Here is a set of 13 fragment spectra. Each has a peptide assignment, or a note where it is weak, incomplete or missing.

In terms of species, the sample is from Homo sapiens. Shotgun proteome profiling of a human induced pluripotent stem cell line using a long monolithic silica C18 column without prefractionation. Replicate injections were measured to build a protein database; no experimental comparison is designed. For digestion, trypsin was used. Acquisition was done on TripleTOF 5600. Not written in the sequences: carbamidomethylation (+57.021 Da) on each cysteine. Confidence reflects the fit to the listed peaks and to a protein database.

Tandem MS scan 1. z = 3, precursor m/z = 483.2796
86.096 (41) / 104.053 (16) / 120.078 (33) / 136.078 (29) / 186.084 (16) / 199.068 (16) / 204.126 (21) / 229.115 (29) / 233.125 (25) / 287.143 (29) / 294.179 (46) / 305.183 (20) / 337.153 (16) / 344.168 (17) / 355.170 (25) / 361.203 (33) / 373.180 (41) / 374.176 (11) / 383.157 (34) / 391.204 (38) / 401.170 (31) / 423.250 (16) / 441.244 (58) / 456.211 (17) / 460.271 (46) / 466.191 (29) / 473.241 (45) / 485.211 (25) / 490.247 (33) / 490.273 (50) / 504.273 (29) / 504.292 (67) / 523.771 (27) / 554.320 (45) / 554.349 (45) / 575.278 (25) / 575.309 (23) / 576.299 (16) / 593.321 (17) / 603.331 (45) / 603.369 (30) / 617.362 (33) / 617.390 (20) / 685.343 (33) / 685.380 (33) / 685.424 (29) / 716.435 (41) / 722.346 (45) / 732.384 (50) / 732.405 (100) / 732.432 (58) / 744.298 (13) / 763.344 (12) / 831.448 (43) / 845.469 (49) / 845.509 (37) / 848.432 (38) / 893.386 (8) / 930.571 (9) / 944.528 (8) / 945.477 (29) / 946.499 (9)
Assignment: RSFLLDLLNATGK
Reliability: 98%
Molecular formula: C65H110N18O19 | Organism: Homo sapiens | Neutral mass: 1446.817 Da
Marked peaks: 86.096 [Imm-L/I] | 120.078 [Imm-F] | 305.183 [y3] | 374.176 [b3-NH3] | 391.204 [b3] | 423.250 [b7²⁺] | 473.241 [y5-NH3] | 504.292 [b4] | 716.435 [y7] | 732.405 [b6] | 831.448 [y8] | 944.528 [y9]

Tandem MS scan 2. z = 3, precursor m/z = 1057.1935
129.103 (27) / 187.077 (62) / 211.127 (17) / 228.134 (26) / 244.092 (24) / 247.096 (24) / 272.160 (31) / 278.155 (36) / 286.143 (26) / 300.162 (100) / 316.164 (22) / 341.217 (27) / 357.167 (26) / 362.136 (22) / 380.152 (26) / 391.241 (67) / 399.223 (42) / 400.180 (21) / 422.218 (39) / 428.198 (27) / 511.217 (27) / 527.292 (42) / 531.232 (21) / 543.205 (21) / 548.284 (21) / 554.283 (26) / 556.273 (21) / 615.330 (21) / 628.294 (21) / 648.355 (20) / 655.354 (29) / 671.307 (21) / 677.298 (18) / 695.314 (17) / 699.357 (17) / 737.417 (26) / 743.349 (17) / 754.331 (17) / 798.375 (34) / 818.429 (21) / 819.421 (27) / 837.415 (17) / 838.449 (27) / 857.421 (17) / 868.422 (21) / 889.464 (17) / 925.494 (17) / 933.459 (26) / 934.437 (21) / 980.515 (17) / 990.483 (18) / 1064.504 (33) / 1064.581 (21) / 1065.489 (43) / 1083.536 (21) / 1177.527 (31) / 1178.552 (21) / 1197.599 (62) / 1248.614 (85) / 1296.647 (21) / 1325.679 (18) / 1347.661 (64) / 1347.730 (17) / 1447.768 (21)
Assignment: DALVQPLTSQGVDGVQDVVALMDTYYLMK
Reliability: 90%
Molecular formula: C140H225N33O46S2 | Organism: Homo sapiens | Neutral mass: 3168.559 Da
Marked peaks: 129.103 [y1-H2O] | 272.160 [a3] | 278.155 [y2] | 341.217 [internal LVQ] | 391.241 [y3] | 399.223 [b4] | 527.292 [b5] | 737.417 [b7] | 925.494 [b9] | 1248.614 [y10] | 1347.661 [y11]

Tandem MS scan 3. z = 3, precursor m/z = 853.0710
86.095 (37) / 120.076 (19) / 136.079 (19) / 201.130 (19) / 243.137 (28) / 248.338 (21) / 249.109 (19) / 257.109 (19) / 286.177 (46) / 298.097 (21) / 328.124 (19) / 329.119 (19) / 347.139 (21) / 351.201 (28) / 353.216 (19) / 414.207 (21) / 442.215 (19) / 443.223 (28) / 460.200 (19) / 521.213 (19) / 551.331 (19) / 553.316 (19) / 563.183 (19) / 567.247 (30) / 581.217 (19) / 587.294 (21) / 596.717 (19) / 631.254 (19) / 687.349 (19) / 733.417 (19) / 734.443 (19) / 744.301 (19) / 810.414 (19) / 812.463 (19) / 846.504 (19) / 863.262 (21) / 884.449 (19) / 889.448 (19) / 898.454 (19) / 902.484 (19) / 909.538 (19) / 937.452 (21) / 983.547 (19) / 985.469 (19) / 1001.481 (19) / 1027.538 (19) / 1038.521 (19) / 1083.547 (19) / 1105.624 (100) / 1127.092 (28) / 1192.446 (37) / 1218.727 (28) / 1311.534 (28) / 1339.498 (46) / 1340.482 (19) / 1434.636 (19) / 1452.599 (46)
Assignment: EYAEHCTDEGFIPACLLSLFGK
Reliability: 60%
Neutral mass: 2556.191 Da
Marked peaks: 86.095 [Imm-L/I] | 136.079 [Imm-Y] | 351.201 [y3] | 442.215 [internal IPAC] | 551.331 [y5] | 553.316 [y10²⁺] | 596.717 [b10²⁺] | 884.449 [y16²⁺] | 1105.624 [y10] | 1192.446 [b10] | 1339.498 [b11] | 1452.599 [b12]

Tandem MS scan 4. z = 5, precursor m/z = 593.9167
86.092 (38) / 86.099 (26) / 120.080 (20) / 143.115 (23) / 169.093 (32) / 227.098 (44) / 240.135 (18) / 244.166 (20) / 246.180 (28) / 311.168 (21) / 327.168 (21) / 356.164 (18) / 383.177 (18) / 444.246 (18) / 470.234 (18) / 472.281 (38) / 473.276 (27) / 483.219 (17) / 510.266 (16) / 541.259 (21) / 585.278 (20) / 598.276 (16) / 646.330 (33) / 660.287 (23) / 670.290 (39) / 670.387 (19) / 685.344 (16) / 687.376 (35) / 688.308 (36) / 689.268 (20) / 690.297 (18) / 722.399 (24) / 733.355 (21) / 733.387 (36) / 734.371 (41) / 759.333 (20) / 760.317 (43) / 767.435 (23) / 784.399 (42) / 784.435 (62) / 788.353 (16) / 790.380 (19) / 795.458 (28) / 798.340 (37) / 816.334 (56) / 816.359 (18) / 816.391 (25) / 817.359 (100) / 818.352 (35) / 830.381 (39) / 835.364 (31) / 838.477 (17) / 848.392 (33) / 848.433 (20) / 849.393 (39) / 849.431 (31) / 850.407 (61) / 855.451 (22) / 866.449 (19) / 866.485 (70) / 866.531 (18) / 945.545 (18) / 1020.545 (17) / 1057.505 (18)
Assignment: ALQRPSAAAPQAENGPAAAPAVAAPAATEAPK
Reliability: 90%
Molecular formula: C128H209N39O42 | Organism: Homo sapiens | Neutral mass: 2964.547 Da
Marked peaks: 86.099 [Imm-L/I] | 240.135 [internal AAP] | 244.166 [y2] | 327.168 [internal PSAA] | 444.246 [y4] | 473.276 [b10-H2O²⁺] | 646.330 [b13²⁺] | 687.376 [y7] | 784.435 [y8] | 795.458 [b8] | 855.451 [y9] | 866.485 [b9] | 945.545 [b10-H2O] | 1020.545 [b22²⁺]

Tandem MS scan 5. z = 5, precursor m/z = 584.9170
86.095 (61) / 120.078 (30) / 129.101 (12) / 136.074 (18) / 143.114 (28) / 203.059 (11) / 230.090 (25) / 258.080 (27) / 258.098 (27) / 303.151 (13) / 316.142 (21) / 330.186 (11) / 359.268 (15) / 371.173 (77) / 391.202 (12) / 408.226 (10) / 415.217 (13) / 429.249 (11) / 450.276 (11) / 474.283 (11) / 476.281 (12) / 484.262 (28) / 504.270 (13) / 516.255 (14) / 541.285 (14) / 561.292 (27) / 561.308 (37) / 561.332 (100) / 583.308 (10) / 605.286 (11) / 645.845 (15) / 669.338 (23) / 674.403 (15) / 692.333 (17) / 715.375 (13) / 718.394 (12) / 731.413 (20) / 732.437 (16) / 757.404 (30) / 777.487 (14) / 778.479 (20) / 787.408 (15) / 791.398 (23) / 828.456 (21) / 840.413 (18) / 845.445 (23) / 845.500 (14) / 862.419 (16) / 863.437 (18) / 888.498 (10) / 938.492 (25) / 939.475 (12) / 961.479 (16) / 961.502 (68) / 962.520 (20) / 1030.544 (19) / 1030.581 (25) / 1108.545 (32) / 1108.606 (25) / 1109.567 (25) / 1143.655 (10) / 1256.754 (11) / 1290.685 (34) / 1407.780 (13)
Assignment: GLYGIKDDVFLSVPCILGQNGISDLVK
Reliability: 90%
Molecular formula: C132H214N32O40S | Organism: Homo sapiens | Neutral mass: 2919.549 Da
Marked peaks: 86.095 [Imm-L/I] | 120.078 [Imm-F] | 129.101 [y1-H2O] | 136.074 [Imm-Y] | 359.268 [y3] | 371.173 [internal PCI] | 391.202 [b4] | 415.217 [internal SDLV] | 484.262 [internal PCIL] | 561.332 [y5] | 645.845 [b12-H2O²⁺] | 669.338 [internal PCILGQ] | 674.403 [y6] | 757.404 [y14²⁺] | 828.456 [y8-NH3] | 862.419 [b8] | 961.502 [b9] | 1030.544 [y10] | 1108.545 [b10] | 1143.655 [y11] | 1290.685 [b12-H2O]

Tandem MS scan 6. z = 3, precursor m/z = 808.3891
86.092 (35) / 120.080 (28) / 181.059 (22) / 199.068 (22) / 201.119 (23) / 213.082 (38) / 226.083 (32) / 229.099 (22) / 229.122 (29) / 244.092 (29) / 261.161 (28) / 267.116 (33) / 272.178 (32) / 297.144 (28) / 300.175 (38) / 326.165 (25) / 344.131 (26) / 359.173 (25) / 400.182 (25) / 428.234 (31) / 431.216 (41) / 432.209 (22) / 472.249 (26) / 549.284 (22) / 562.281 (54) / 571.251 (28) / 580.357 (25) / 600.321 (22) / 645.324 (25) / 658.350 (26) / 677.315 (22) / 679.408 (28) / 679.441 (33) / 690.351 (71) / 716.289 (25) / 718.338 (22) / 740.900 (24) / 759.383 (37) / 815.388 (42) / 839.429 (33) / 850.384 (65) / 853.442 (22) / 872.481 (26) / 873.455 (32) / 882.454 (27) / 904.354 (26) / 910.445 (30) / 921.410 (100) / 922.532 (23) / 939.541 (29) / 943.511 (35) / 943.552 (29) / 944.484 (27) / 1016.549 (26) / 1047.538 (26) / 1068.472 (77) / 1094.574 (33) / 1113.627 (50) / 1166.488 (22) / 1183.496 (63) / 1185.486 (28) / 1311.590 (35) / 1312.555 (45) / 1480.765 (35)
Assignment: WLMINIQNVQDFACQCLNR
Reliability: 90%
Molecular formula: C104H163N31O30S3 | Organism: Homo sapiens | Neutral mass: 2422.145 Da
Marked peaks: 120.080 [Imm-F] | 272.178 [a2] | 300.175 [b2] | 431.216 [b3] | 562.281 [y4] | 658.350 [b5] | 690.351 [y5] | 850.384 [y6] | 882.454 [b7-NH3] | 921.410 [y7] | 1068.472 [y8] | 1094.574 [b9-H2O] | 1166.488 [y9-NH3] | 1183.496 [y9] | 1311.590 [y10]

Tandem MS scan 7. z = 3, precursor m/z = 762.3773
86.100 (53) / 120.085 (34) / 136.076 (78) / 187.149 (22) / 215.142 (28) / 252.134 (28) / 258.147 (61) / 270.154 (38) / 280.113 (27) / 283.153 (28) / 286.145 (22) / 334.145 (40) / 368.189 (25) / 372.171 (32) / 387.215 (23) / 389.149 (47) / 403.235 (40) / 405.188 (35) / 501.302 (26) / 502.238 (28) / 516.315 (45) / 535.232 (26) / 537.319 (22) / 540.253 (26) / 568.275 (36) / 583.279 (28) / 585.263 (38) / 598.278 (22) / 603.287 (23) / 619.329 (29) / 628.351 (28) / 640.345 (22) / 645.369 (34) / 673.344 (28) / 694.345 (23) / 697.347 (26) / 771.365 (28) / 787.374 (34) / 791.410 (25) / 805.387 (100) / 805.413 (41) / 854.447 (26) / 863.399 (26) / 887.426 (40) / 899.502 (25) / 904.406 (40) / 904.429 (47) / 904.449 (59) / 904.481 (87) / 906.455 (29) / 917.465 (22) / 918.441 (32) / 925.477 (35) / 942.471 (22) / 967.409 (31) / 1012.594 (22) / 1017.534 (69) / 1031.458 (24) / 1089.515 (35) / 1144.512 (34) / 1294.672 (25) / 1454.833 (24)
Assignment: YSTPATLEQNYIVCELQQK
Reliability: 90%
Molecular formula: C100H157N25O34S | Organism: Homo sapiens | Neutral mass: 2284.110 Da
Marked peaks: 136.076 [Imm-Y] | 258.147 [y2-NH3] | 334.145 [b3-H2O] | 389.149 [internal VCE] | 403.235 [y3] | 502.238 [b5-H2O] | 516.315 [y4] | 603.287 [b6-H2O] | 645.369 [y5] | 787.374 [y6-H2O] | 805.387 [y6] | 863.399 [b8] | 887.426 [y7-NH3] | 904.449 [y7] | 1017.534 [y8]

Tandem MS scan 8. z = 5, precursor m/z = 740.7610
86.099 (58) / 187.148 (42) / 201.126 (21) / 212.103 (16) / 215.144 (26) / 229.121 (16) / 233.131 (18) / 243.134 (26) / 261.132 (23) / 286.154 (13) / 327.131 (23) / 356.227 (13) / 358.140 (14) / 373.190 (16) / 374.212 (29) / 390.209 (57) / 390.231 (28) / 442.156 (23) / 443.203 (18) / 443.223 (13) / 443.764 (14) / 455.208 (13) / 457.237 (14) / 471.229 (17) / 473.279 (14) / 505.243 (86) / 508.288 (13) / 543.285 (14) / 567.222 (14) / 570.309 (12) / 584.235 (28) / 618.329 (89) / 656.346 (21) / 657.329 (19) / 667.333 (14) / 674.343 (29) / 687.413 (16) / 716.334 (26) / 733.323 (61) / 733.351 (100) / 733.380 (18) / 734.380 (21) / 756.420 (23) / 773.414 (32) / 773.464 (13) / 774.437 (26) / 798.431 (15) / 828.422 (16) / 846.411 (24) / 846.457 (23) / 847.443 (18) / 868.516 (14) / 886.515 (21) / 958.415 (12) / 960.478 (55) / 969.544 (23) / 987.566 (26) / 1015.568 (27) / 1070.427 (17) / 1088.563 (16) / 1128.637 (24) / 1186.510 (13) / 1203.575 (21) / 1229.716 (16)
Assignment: TLPYLVSNVIELLDVDPNDQEEDGANIDLDSQR
Reliability: 90%
Molecular formula: C158H251N41O61 | Organism: Homo sapiens | Neutral mass: 3698.769 Da
Marked peaks: 86.099 [Imm-L/I] | 187.148 [a2] | 201.126 [internal LD-CO] | 212.103 [internal PN] | 215.144 [b2] | 229.121 [internal LD] | 243.134 [internal IE] | 286.154 [y2-NH3] | 327.131 [internal DPN] | 358.140 [internal NDQ] | 373.190 [y3-NH3] | 374.212 [internal LPY] | 390.209 [y3] | 457.237 [b4-H2O] | 473.279 [internal PYLV] | 505.243 [y4] | 584.235 [internal PNDQE] | 618.329 [y5] | 687.413 [b6] | 716.334 [y6-NH3] | 733.351 [y6] | 756.420 [b7-H2O] | 774.437 [b7] | 828.422 [y7-H2O] | 958.415 [y17²⁺] | 960.478 [y8] | 969.544 [b9-H2O] | 987.566 [b9] | 1186.510 [y11-NH3] | 1203.575 [y11]

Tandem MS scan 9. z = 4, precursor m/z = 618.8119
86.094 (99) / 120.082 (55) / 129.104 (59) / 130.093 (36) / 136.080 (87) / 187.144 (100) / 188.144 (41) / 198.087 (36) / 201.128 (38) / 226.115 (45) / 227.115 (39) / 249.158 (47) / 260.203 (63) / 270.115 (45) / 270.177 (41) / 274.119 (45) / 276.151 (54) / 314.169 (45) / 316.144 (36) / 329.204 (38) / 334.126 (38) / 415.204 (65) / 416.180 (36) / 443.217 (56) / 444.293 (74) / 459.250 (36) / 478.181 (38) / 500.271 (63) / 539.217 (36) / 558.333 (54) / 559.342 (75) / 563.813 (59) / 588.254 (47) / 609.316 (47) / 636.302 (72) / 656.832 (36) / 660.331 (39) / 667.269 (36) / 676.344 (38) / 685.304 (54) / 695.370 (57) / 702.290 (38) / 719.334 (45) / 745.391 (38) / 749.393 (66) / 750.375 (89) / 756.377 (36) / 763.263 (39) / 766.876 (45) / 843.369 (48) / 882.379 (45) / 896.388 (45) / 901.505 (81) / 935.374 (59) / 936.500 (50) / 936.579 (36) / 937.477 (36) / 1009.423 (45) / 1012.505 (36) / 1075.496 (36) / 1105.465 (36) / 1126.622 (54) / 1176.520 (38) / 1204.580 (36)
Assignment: VGIYSPHTAYDAAPQGVNNWLAK
Reliability: 60%
Neutral mass: 2471.218 Da
Marked peaks: 129.104 [a2] | 136.080 [Imm-Y] | 201.128 [y2-NH3] | 563.813 [y10²⁺] | 901.505 [y8] | 1126.622 [y10] | 1204.580 [b11]

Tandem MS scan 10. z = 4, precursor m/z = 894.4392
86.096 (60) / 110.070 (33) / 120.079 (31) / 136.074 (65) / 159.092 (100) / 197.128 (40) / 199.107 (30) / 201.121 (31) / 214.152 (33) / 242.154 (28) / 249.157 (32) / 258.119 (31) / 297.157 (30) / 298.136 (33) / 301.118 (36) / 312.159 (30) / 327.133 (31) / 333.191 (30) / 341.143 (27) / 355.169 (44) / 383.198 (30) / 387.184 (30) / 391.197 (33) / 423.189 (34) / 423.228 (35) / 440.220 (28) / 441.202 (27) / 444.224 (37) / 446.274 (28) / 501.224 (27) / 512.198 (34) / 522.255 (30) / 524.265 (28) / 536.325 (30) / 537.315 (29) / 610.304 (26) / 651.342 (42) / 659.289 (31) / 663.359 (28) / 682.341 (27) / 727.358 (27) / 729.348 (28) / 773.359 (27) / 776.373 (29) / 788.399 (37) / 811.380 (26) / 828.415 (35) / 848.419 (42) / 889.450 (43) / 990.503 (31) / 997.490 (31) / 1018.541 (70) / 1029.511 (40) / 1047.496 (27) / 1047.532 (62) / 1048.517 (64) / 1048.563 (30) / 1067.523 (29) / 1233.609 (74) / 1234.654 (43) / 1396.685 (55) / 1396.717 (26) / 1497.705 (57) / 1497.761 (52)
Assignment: QIDTVAAEWPAQTNYLYLTYWGTTHDLTFR
Reliability: 90%
Molecular formula: C166H236N40O49 | Organism: Homo sapiens | Neutral mass: 3573.728 Da
Marked peaks: 86.096 [Imm-L/I] | 110.070 [Imm-H] | 120.079 [Imm-F] | 136.074 [Imm-Y] | 159.092 [Imm-W] | 214.152 [a2] | 242.154 [b2] | 297.157 [y7³⁺] | 391.197 [internal NYL] | 423.228 [y3] | 440.220 [b4-H2O] | 441.202 [b4-NH3] | 524.265 [y9²⁺] | 536.325 [y4] | 651.342 [y5] | 682.341 [b7-NH3] | 788.399 [y6] | 811.380 [b8-NH3] | 828.415 [b8] | 889.450 [y7] | 990.503 [y8] | 1029.511 [y9-H2O] | 1047.532 [y9] | 1233.609 [y10] | 1396.685 [y11] | 1497.705 [y12]

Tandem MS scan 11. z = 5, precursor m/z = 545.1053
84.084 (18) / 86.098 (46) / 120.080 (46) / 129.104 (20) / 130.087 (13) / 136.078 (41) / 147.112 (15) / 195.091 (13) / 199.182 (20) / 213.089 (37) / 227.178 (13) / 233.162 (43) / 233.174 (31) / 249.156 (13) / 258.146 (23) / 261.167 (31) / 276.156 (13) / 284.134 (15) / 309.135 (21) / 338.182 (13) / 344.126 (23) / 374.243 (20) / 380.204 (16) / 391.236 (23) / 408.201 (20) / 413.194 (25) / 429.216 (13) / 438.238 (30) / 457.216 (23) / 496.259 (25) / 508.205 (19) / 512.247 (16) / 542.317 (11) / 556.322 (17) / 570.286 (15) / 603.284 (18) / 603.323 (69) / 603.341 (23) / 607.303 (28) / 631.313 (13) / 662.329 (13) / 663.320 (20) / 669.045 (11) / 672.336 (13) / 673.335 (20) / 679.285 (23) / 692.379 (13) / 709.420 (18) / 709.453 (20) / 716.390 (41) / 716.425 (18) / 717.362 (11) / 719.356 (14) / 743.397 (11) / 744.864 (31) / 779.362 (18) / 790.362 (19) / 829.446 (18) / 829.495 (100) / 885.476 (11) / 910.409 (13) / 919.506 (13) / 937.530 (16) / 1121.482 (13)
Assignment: GGGHVAQIYAIRQSISKALVAYYQK
Reliability: 90%
Molecular formula: C124H197N35O34 | Organism: Homo sapiens | Neutral mass: 2720.490 Da
Marked peaks: 86.098 [Imm-L/I] | 129.104 [y1-H2O] | 130.087 [y1-NH3] | 136.078 [Imm-Y] | 147.112 [y1] | 258.146 [y2-NH3] | 309.135 [b4] | 380.204 [a5] | 408.201 [b5] | 438.238 [y3] | 542.317 [y9²⁺] | 603.323 [b12-H2O²⁺] | 607.303 [b7] | 672.336 [y5] | 919.506 [b18²⁺]

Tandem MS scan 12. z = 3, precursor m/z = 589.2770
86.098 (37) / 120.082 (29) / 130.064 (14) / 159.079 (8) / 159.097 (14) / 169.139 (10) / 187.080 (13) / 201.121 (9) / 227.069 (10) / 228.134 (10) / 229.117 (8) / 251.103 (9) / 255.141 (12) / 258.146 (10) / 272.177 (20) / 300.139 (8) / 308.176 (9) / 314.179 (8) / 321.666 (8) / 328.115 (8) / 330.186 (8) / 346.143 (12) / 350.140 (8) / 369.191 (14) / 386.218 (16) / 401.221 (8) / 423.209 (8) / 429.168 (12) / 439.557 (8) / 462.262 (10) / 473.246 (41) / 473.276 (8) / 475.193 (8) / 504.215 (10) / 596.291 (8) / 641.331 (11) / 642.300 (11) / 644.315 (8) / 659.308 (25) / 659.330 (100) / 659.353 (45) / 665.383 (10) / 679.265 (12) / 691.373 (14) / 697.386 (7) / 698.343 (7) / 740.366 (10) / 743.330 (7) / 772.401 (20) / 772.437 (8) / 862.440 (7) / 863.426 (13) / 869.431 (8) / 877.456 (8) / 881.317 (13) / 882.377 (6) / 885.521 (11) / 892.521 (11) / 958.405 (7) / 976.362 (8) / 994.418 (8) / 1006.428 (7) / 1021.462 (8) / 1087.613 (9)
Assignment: GEEDTFSDLIWSNPR
Reliability: 99%
Molecular formula: C77H112N20O28 | Organism: Homo sapiens | Neutral mass: 1764.809 Da
Marked peaks: 86.098 [Imm-L/I] | 120.082 [Imm-F] | 159.079 [a2] | 255.141 [y2-NH3] | 272.177 [y2] | 350.140 [internal FSD] | 369.191 [y3-NH3] | 386.218 [y3] | 473.246 [y4] | 641.331 [y5-H2O] | 642.300 [y5-NH3] | 659.330 [y5] | 679.265 [b6] | 772.401 [y6] | 881.317 [b8] | 994.418 [b9]

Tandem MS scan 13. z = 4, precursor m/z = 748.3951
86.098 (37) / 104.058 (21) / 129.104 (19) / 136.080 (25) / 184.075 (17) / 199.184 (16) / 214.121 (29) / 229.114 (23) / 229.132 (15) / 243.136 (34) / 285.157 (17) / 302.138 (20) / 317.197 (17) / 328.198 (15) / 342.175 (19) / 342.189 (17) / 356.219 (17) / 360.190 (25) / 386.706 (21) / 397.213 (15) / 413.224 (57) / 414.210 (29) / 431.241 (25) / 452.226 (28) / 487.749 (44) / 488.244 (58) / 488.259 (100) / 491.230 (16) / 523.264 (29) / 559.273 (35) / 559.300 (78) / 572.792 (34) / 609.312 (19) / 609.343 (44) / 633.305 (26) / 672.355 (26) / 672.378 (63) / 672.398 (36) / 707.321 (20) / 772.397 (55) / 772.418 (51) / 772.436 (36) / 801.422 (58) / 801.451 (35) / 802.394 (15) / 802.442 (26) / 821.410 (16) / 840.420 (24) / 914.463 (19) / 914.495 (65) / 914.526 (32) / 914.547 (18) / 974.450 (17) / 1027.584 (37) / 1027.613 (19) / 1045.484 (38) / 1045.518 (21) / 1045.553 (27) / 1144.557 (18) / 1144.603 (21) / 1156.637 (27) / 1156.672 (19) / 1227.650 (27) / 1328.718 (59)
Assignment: LLFEVTSANVVKDPPSKYVTNLSSTPSP
Reliability: 60%
Neutral mass: 2989.551 Da
Marked peaks: 86.098 [Imm-L/I] | 199.184 [a2] | 488.244 [y5] | 609.343 [b17³⁺] | 772.418 [b7-H2O] | 802.394 [y8] | 1144.603 [y22²⁺] | 1156.637 [b11-NH3]